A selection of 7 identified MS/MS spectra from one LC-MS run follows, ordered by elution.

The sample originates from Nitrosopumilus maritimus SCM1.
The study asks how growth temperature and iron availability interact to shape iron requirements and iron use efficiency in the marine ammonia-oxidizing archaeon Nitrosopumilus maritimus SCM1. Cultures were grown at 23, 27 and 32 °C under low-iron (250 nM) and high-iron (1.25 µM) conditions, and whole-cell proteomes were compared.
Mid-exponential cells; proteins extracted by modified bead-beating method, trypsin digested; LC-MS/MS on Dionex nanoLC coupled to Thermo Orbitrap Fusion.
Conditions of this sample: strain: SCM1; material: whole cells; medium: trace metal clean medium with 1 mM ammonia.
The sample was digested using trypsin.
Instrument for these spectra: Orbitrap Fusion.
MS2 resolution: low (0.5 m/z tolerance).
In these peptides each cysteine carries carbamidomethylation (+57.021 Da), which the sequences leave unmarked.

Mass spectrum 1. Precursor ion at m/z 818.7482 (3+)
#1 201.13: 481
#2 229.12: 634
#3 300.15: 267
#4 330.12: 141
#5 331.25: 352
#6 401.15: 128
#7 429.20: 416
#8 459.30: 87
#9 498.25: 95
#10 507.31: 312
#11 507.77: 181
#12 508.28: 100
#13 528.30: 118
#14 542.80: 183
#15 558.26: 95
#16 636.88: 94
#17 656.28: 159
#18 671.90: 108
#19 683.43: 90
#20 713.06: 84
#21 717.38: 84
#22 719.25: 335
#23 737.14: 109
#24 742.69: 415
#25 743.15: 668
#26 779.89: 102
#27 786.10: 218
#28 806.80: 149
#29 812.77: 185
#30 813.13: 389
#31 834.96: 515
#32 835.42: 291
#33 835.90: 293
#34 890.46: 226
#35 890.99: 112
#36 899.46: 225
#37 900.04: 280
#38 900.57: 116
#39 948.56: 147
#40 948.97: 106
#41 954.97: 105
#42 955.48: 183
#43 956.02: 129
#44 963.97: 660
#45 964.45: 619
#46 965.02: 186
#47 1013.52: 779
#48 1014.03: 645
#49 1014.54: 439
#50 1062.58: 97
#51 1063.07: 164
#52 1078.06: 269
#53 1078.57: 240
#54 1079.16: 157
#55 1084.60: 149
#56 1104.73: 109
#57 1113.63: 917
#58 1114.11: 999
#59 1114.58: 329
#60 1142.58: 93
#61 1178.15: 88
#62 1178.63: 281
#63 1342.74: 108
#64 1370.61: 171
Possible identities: {"VEAEVEEPTKEEAPAKEEKPSK": 0.99}
Theoretical neutral mass: 2453.2173 Da | Precursor mass error: +2.2 ppm | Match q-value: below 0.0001 | Species: Nitrosopumilus maritimus | Precursor neutral mass: 2453.223 Da
Ions assigned:
#1 201.13: 481 a2
#2 229.12: 634 b2
#3 300.15: 267 b3
#4 330.12: 141 unassigned
#5 331.25: 352 y3
#6 401.15: 128 unassigned
#7 429.20: 416 b4
#8 459.30: 87 y4
#9 498.25: 95 unassigned
#10 507.31: 312 y9^2
#11 507.77: 181 unassigned
#12 508.28: 100 unassigned
#13 528.30: 118 b5
#14 542.80: 183 y10^2
#15 558.26: 95 unassigned
#16 636.88: 94 unassigned
#17 656.28: 159 unassigned
#18 671.90: 108 y12^2
#19 683.43: 90 unassigned
#20 713.06: 84 unassigned
#21 717.38: 84 y6
#22 719.25: 335 y19^3
#23 737.14: 109 unassigned
#24 742.69: 415 unassigned
#25 743.15: 668 y20^3
#26 779.89: 102 unassigned
#27 786.10: 218 unassigned
#28 806.80: 149 unassigned
#29 812.77: 185 unassigned
#30 813.13: 389 parent-H2O^3
#31 834.96: 515 y15^2
#32 835.42: 291 unassigned
#33 835.90: 293 unassigned
#34 890.46: 226 y16-H2O^2
#35 890.99: 112 unassigned
#36 899.46: 225 y16^2 or y8-NH3
#37 900.04: 280 unassigned
#38 900.57: 116 unassigned
#39 948.56: 147 unassigned
#40 948.97: 106 unassigned
#41 954.97: 105 y17-H2O^2
#42 955.48: 183 unassigned
#43 956.02: 129 unassigned
#44 963.97: 660 y17^2
#45 964.45: 619 unassigned
#46 965.02: 186 unassigned
#47 1013.52: 779 y9
#48 1014.03: 645 unassigned
#49 1014.54: 439 unassigned
#50 1062.58: 97 b19^2
#51 1063.07: 164 unassigned
#52 1078.06: 269 y19^2
#53 1078.57: 240 unassigned
#54 1079.16: 157 unassigned
#55 1084.60: 149 y10
#56 1104.73: 109 y20-H2O^2
#57 1113.63: 917 y20^2
#58 1114.11: 999 unassigned
#59 1114.58: 329 unassigned
#60 1142.58: 93 unassigned
#61 1178.15: 88 y21^2
#62 1178.63: 281 unassigned
#63 1342.74: 108 y12
#64 1370.61: 171 b12

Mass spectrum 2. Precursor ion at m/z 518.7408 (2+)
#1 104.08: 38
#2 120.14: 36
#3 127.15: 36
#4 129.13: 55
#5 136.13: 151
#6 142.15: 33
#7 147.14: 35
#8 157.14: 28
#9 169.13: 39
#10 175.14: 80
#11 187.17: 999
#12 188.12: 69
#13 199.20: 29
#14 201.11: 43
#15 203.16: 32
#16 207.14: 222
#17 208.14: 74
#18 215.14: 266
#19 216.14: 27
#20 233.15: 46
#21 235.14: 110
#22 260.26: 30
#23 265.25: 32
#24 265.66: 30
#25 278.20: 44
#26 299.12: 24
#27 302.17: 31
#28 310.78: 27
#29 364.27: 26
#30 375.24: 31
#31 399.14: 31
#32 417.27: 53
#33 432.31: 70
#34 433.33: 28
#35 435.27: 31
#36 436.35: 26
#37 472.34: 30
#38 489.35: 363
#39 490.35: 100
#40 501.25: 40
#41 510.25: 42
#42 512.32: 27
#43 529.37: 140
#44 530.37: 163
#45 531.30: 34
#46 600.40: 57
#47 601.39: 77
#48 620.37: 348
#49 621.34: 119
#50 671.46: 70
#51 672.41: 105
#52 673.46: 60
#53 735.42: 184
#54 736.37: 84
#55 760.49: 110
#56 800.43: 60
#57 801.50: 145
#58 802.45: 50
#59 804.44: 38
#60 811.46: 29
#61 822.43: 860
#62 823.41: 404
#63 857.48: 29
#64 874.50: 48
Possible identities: {"DVSDMGGSLR": 0.99}
Theoretical neutral mass: 1035.4655 Da | Precursor mass error: +1.5 ppm | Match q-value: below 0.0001 | Species: Nitrosopumilus maritimus | Precursor neutral mass: 1035.467 Da
Ions assigned:
#1 104.08: 38 imm. M
#2 120.14: 36 unassigned
#3 127.15: 36 unassigned
#4 129.13: 55 unassigned
#5 136.13: 151 unassigned
#6 142.15: 33 unassigned
#7 147.14: 35 unassigned
#8 157.14: 28 y1-H2O
#9 169.13: 39 unassigned
#10 175.14: 80 y1
#11 187.17: 999 a2
#12 188.12: 69 unassigned
#13 199.20: 29 unassigned
#14 201.11: 43 unassigned
#15 203.16: 32 unassigned
#16 207.14: 222 unassigned
#17 208.14: 74 unassigned
#18 215.14: 266 b2
#19 216.14: 27 unassigned
#20 233.15: 46 unassigned
#21 235.14: 110 unassigned
#22 260.26: 30 unassigned
#23 265.25: 32 unassigned
#24 265.66: 30 unassigned
#25 278.20: 44 unassigned
#26 299.12: 24 unassigned
#27 302.17: 31 b3
#28 310.78: 27 unassigned
#29 364.27: 26 unassigned
#30 375.24: 31 y3
#31 399.14: 31 b4-H2O
#32 417.27: 53 b4
#33 432.31: 70 y4
#34 433.33: 28 y4 isotope
#35 435.27: 31 unassigned
#36 436.35: 26 unassigned
#37 472.34: 30 y5-NH3
#38 489.35: 363 y5
#39 490.35: 100 y5 isotope
#40 501.25: 40 unassigned
#41 510.25: 42 unassigned
#42 512.32: 27 unassigned
#43 529.37: 140 unassigned
#44 530.37: 163 b5-H2O
#45 531.30: 34 b5-H2O isotope
#46 600.40: 57 unassigned
#47 601.39: 77 unassigned
#48 620.37: 348 y6
#49 621.34: 119 y6 isotope
#50 671.46: 70 unassigned
#51 672.41: 105 unassigned
#52 673.46: 60 unassigned
#53 735.42: 184 y7
#54 736.37: 84 y7 isotope
#55 760.49: 110 unassigned
#56 800.43: 60 unassigned
#57 801.50: 145 unassigned
#58 802.45: 50 unassigned
#59 804.44: 38 y8-H2O
#60 811.46: 29 unassigned
#61 822.43: 860 y8
#62 823.41: 404 y8 isotope
#63 857.48: 29 unassigned
#64 874.50: 48 unassigned

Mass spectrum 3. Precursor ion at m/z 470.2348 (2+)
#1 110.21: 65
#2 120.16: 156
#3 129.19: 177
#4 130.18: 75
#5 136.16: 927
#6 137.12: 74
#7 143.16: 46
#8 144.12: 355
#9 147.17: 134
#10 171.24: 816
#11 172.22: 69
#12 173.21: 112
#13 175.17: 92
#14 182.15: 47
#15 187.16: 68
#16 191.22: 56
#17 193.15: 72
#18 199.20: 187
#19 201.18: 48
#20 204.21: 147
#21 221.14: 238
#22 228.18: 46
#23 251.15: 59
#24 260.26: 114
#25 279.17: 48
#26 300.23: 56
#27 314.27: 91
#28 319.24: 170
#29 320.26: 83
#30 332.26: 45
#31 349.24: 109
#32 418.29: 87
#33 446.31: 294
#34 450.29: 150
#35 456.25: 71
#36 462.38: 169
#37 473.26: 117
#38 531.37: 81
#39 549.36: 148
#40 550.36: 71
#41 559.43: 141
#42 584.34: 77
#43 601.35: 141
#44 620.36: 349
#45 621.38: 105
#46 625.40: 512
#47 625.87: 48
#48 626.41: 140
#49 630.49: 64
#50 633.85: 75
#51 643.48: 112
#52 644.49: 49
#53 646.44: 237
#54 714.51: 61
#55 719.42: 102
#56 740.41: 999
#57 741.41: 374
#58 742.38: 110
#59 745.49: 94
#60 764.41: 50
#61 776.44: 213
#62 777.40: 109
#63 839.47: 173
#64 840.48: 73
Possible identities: {"YGVAVMDGK": 0.99}
Theoretical neutral mass: 938.4532 Da | Precursor mass error: +2.0 ppm | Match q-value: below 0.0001 | Species: Nitrosopumilus maritimus | Precursor neutral mass: 938.455 Da
Ions assigned:
#1 110.21: 65 unassigned
#2 120.16: 156 unassigned
#3 129.19: 177 y1-H2O
#4 130.18: 75 unassigned
#5 136.16: 927 unassigned
#6 137.12: 74 unassigned
#7 143.16: 46 unassigned
#8 144.12: 355 unassigned
#9 147.17: 134 y1
#10 171.24: 816 unassigned
#11 172.22: 69 unassigned
#12 173.21: 112 unassigned
#13 175.17: 92 unassigned
#14 182.15: 47 unassigned
#15 187.16: 68 y2-NH3
#16 191.22: 56 unassigned
#17 193.15: 72 a2
#18 199.20: 187 unassigned
#19 201.18: 48 unassigned
#20 204.21: 147 y2
#21 221.14: 238 b2
#22 228.18: 46 unassigned
#23 251.15: 59 unassigned
#24 260.26: 114 unassigned
#25 279.17: 48 unassigned
#26 300.23: 56 unassigned
#27 314.27: 91 unassigned
#28 319.24: 170 y3
#29 320.26: 83 b3
#30 332.26: 45 unassigned
#31 349.24: 109 unassigned
#32 418.29: 87 unassigned
#33 446.31: 294 unassigned
#34 450.29: 150 y4
#35 456.25: 71 unassigned
#36 462.38: 169 unassigned
#37 473.26: 117 unassigned
#38 531.37: 81 unassigned
#39 549.36: 148 y5
#40 550.36: 71 y5 isotope
#41 559.43: 141 unassigned
#42 584.34: 77 unassigned
#43 601.35: 141 unassigned
#44 620.36: 349 y6
#45 621.38: 105 unassigned
#46 625.40: 512 unassigned
#47 625.87: 48 unassigned
#48 626.41: 140 unassigned
#49 630.49: 64 unassigned
#50 633.85: 75 unassigned
#51 643.48: 112 unassigned
#52 644.49: 49 unassigned
#53 646.44: 237 unassigned
#54 714.51: 61 unassigned
#55 719.42: 102 y7
#56 740.41: 999 unassigned
#57 741.41: 374 unassigned
#58 742.38: 110 unassigned
#59 745.49: 94 unassigned
#60 764.41: 50 unassigned
#61 776.44: 213 y8
#62 777.40: 109 y8 isotope
#63 839.47: 173 unassigned
#64 840.48: 73 unassigned

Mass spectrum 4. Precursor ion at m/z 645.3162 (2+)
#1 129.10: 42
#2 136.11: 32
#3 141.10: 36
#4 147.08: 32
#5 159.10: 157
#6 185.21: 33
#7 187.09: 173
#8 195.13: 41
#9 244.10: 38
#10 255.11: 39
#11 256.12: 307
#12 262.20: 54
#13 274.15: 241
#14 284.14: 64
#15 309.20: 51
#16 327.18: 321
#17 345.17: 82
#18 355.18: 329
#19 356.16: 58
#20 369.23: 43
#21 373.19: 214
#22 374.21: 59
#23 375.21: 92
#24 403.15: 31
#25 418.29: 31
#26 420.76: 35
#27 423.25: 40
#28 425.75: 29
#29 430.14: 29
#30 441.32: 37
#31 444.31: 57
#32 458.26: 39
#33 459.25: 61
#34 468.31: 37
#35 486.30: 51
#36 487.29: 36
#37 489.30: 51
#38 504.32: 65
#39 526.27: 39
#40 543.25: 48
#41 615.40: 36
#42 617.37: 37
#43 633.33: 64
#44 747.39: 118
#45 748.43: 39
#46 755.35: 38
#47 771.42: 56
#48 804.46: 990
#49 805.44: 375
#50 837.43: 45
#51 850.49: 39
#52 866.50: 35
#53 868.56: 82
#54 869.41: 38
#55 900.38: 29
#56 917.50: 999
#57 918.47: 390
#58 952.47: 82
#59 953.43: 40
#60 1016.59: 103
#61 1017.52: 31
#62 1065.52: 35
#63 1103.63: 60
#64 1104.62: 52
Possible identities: {"ADSVIGNEELDK": 0.99}
Theoretical neutral mass: 1288.6147 Da | Precursor mass error: +2.5 ppm | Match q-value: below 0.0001 | Species: Nitrosopumilus maritimus | Precursor neutral mass: 1288.618 Da
Ions assigned:
#1 129.10: 42 y1-H2O
#2 136.11: 32 unassigned
#3 141.10: 36 unassigned
#4 147.08: 32 y1
#5 159.10: 157 a2
#6 185.21: 33 unassigned
#7 187.09: 173 b2
#8 195.13: 41 unassigned
#9 244.10: 38 y2-H2O
#10 255.11: 39 unassigned
#11 256.12: 307 b3-H2O
#12 262.20: 54 y2
#13 274.15: 241 b3
#14 284.14: 64 unassigned
#15 309.20: 51 unassigned
#16 327.18: 321 unassigned
#17 345.17: 82 a4
#18 355.18: 329 b4-H2O
#19 356.16: 58 unassigned
#20 369.23: 43 unassigned
#21 373.19: 214 b4
#22 374.21: 59 unassigned
#23 375.21: 92 y3
#24 403.15: 31 unassigned
#25 418.29: 31 unassigned
#26 420.76: 35 unassigned
#27 423.25: 40 unassigned
#28 425.75: 29 unassigned
#29 430.14: 29 unassigned
#30 441.32: 37 unassigned
#31 444.31: 57 unassigned
#32 458.26: 39 a5
#33 459.25: 61 y8^2
#34 468.31: 37 b5-H2O
#35 486.30: 51 unassigned
#36 487.29: 36 unassigned
#37 489.30: 51 unassigned
#38 504.32: 65 y4
#39 526.27: 39 unassigned
#40 543.25: 48 b6
#41 615.40: 36 y5-H2O
#42 617.37: 37 unassigned
#43 633.33: 64 y5
#44 747.39: 118 y6
#45 748.43: 39 y6 isotope
#46 755.35: 38 unassigned
#47 771.42: 56 unassigned
#48 804.46: 990 y7
#49 805.44: 375 y7 isotope
#50 837.43: 45 unassigned
#51 850.49: 39 unassigned
#52 866.50: 35 unassigned
#53 868.56: 82 unassigned
#54 869.41: 38 unassigned
#55 900.38: 29 y8-NH3
#56 917.50: 999 y8
#57 918.47: 390 y8 isotope
#58 952.47: 82 unassigned
#59 953.43: 40 unassigned
#60 1016.59: 103 y9
#61 1017.52: 31 y9 isotope
#62 1065.52: 35 unassigned
#63 1103.63: 60 y10
#64 1104.62: 52 y10 isotope

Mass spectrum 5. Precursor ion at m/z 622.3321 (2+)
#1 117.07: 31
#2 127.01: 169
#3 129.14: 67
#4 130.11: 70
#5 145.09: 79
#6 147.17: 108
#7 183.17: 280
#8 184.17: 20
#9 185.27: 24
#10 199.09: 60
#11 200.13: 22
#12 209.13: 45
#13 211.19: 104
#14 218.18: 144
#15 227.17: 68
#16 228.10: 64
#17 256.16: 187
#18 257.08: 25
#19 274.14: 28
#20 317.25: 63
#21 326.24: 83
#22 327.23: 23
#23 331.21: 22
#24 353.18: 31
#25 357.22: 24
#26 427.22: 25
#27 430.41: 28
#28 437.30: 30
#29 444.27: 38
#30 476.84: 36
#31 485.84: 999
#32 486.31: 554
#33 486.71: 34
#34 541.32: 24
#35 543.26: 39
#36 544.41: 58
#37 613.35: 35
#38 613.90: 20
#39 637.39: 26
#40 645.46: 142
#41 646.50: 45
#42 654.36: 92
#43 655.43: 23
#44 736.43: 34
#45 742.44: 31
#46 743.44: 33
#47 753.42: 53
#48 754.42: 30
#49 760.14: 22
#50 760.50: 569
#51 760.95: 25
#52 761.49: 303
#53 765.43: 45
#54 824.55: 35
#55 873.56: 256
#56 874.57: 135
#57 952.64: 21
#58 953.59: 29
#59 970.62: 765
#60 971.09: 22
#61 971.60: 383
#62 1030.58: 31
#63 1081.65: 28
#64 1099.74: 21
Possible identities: {"GSEPIDTNLVAK": 0.99}
Theoretical neutral mass: 1242.6456 Da | Precursor mass error: +3.3 ppm | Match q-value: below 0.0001 | Species: Nitrosopumilus maritimus | Precursor neutral mass: 1242.650 Da
Ions assigned:
#1 117.07: 31 a2
#2 127.01: 169 b2-H2O
#3 129.14: 67 y1-H2O
#4 130.11: 70 y1-NH3
#5 145.09: 79 b2
#6 147.17: 108 y1
#7 183.17: 280 unassigned
#8 184.17: 20 unassigned
#9 185.27: 24 unassigned
#10 199.09: 60 unassigned
#11 200.13: 22 unassigned
#12 209.13: 45 unassigned
#13 211.19: 104 unassigned
#14 218.18: 144 y2
#15 227.17: 68 unassigned
#16 228.10: 64 unassigned
#17 256.16: 187 b3-H2O
#18 257.08: 25 unassigned
#19 274.14: 28 b3
#20 317.25: 63 y3
#21 326.24: 83 unassigned
#22 327.23: 23 unassigned
#23 331.21: 22 unassigned
#24 353.18: 31 b4-H2O
#25 357.22: 24 unassigned
#26 427.22: 25 unassigned
#27 430.41: 28 y4
#28 437.30: 30 y8^2
#29 444.27: 38 unassigned
#30 476.84: 36 unassigned
#31 485.84: 999 y9^2
#32 486.31: 554 unassigned
#33 486.71: 34 unassigned
#34 541.32: 24 unassigned
#35 543.26: 39 unassigned
#36 544.41: 58 y5
#37 613.35: 35 parent-H2O^2
#38 613.90: 20 unassigned
#39 637.39: 26 unassigned
#40 645.46: 142 y6
#41 646.50: 45 y6 isotope
#42 654.36: 92 unassigned
#43 655.43: 23 unassigned
#44 736.43: 34 unassigned
#45 742.44: 31 y7-H2O
#46 743.44: 33 y7-NH3
#47 753.42: 53 unassigned
#48 754.42: 30 unassigned
#49 760.14: 22 unassigned
#50 760.50: 569 y7
#51 760.95: 25 unassigned
#52 761.49: 303 unassigned
#53 765.43: 45 unassigned
#54 824.55: 35 unassigned
#55 873.56: 256 y8
#56 874.57: 135 y8 isotope
#57 952.64: 21 y9-H2O
#58 953.59: 29 y9-NH3
#59 970.62: 765 y9
#60 971.09: 22 unassigned
#61 971.60: 383 unassigned
#62 1030.58: 31 unassigned
#63 1081.65: 28 y10-H2O
#64 1099.74: 21 y10

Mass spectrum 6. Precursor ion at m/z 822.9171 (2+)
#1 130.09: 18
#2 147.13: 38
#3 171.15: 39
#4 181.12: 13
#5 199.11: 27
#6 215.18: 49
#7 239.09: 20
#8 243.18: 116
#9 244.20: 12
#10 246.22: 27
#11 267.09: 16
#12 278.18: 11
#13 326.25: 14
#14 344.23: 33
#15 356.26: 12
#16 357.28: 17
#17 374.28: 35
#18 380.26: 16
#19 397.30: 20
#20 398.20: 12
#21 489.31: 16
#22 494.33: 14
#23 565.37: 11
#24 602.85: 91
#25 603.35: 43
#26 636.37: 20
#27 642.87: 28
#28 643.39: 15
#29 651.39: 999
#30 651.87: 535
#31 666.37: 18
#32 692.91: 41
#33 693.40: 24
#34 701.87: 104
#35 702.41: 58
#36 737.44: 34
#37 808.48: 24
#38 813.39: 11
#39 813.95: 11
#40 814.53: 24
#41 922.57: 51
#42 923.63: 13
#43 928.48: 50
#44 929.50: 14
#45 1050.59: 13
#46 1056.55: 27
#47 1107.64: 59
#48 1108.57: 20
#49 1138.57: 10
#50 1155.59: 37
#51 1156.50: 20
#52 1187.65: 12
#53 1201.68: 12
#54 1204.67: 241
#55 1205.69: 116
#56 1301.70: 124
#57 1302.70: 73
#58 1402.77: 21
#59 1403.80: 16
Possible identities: {"LETPPGQNATFDQVK": 0.99}
Theoretical neutral mass: 1643.8155 Da | Precursor mass error: +2.5 ppm | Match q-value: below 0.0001 | Species: Nitrosopumilus maritimus | Precursor neutral mass: 1643.820 Da
Ions assigned:
#1 130.09: 18 unassigned
#2 147.13: 38 y1
#3 171.15: 39 unassigned
#4 181.12: 13 unassigned
#5 199.11: 27 unassigned
#6 215.18: 49 a2
#7 239.09: 20 unassigned
#8 243.18: 116 b2
#9 244.20: 12 unassigned
#10 246.22: 27 y2
#11 267.09: 16 unassigned
#12 278.18: 11 unassigned
#13 326.25: 14 b3-H2O
#14 344.23: 33 b3
#15 356.26: 12 unassigned
#16 357.28: 17 unassigned
#17 374.28: 35 y3
#18 380.26: 16 unassigned
#19 397.30: 20 unassigned
#20 398.20: 12 unassigned
#21 489.31: 16 y4
#22 494.33: 14 unassigned
#23 565.37: 11 unassigned
#24 602.85: 91 y11^2
#25 603.35: 43 unassigned
#26 636.37: 20 y5
#27 642.87: 28 unassigned
#28 643.39: 15 unassigned
#29 651.39: 999 y12^2
#30 651.87: 535 unassigned
#31 666.37: 18 unassigned
#32 692.91: 41 y13-H2O^2
#33 693.40: 24 unassigned
#34 701.87: 104 y13^2
#35 702.41: 58 unassigned
#36 737.44: 34 y6
#37 808.48: 24 y7
#38 813.39: 11 unassigned
#39 813.95: 11 unassigned
#40 814.53: 24 unassigned
#41 922.57: 51 y8
#42 923.63: 13 y8 isotope
#43 928.48: 50 unassigned
#44 929.50: 14 unassigned
#45 1050.59: 13 unassigned
#46 1056.55: 27 unassigned
#47 1107.64: 59 y10
#48 1108.57: 20 y10 isotope
#49 1138.57: 10 b11-H2O
#50 1155.59: 37 unassigned
#51 1156.50: 20 unassigned
#52 1187.65: 12 unassigned
#53 1201.68: 12 unassigned
#54 1204.67: 241 y11
#55 1205.69: 116 y11 isotope
#56 1301.70: 124 y12
#57 1302.70: 73 y12 isotope
#58 1402.77: 21 y13
#59 1403.80: 16 y13 isotope

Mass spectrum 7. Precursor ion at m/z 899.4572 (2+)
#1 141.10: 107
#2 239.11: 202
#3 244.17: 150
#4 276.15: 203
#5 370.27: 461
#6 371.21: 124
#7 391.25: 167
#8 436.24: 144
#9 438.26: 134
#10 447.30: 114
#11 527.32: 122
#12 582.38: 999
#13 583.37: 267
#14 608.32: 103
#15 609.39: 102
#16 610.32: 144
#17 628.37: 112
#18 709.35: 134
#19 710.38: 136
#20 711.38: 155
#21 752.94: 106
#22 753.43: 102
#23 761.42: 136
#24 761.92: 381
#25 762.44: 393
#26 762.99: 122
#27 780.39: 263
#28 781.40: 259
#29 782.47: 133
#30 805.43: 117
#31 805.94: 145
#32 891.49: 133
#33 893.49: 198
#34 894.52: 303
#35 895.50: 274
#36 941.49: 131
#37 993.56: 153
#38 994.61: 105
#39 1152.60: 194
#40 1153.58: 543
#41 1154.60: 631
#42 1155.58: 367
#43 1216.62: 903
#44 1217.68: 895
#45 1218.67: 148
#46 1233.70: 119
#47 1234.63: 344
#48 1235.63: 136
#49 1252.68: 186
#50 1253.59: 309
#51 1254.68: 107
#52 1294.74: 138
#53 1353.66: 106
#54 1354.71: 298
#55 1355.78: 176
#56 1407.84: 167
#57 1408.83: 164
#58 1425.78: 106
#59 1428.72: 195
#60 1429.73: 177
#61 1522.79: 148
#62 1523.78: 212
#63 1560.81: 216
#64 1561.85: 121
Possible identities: {"KGLAPDPPGANEFIDKE": 0.90}
Theoretical neutral mass: 1796.8945 Da | Precursor mass error: +3.0 ppm | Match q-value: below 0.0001 | Species: Nitrosopumilus maritimus | Precursor neutral mass: 1796.900 Da
Ions assigned:
#1 141.10: 107 unassigned
#2 239.11: 202 unassigned
#3 244.17: 150 unassigned
#4 276.15: 203 y2
#5 370.27: 461 b4
#6 371.21: 124 b4 isotope
#7 391.25: 167 y3
#8 436.24: 144 unassigned
#9 438.26: 134 unassigned
#10 447.30: 114 unassigned
#11 527.32: 122 unassigned
#12 582.38: 999 b6
#13 583.37: 267 b6 isotope
#14 608.32: 103 unassigned
#15 609.39: 102 unassigned
#16 610.32: 144 unassigned
#17 628.37: 112 unassigned
#18 709.35: 134 unassigned
#19 710.38: 136 unassigned
#20 711.38: 155 unassigned
#21 752.94: 106 unassigned
#22 753.43: 102 unassigned
#23 761.42: 136 unassigned
#24 761.92: 381 b15^2
#25 762.44: 393 unassigned
#26 762.99: 122 unassigned
#27 780.39: 263 y6
#28 781.40: 259 unassigned
#29 782.47: 133 unassigned
#30 805.43: 117 unassigned
#31 805.94: 145 unassigned
#32 891.49: 133 unassigned
#33 893.49: 198 unassigned
#34 894.52: 303 y7
#35 895.50: 274 unassigned
#36 941.49: 131 unassigned
#37 993.56: 153 unassigned
#38 994.61: 105 unassigned
#39 1152.60: 194 unassigned
#40 1153.58: 543 unassigned
#41 1154.60: 631 unassigned
#42 1155.58: 367 unassigned
#43 1216.62: 903 y11
#44 1217.68: 895 unassigned
#45 1218.67: 148 unassigned
#46 1233.70: 119 unassigned
#47 1234.63: 344 unassigned
#48 1235.63: 136 unassigned
#49 1252.68: 186 unassigned
#50 1253.59: 309 unassigned
#51 1254.68: 107 unassigned
#52 1294.74: 138 b13
#53 1353.66: 106 unassigned
#54 1354.71: 298 unassigned
#55 1355.78: 176 unassigned
#56 1407.84: 167 b14
#57 1408.83: 164 b14 isotope
#58 1425.78: 106 unassigned
#59 1428.72: 195 y13
#60 1429.73: 177 y13 isotope
#61 1522.79: 148 b15
#62 1523.78: 212 unassigned
#63 1560.81: 216 unassigned
#64 1561.85: 121 unassigned